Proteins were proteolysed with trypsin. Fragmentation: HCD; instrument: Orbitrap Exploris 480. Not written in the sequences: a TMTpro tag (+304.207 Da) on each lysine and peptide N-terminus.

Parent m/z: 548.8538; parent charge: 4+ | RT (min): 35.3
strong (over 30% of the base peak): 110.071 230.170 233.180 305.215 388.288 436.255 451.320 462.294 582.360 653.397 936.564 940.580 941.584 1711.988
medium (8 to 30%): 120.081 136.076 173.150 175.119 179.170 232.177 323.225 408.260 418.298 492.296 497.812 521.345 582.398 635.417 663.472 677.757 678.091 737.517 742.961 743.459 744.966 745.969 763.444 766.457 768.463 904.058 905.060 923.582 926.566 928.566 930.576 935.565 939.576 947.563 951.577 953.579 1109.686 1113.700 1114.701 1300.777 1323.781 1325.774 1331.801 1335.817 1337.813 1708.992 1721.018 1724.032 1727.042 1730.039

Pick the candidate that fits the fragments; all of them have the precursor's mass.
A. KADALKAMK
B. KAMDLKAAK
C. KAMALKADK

A
Series b and y, matched ions: 8 for A, 4 for B and 4 for C.

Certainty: secure, 99%
What each peak is:
mz,ion
305.215,cleaved tag
451.320,y1+
462.294,b3++
497.812,b4++
582.360,y2+
635.417,y6++
653.397,y3+
737.517,b1+
923.582,b3+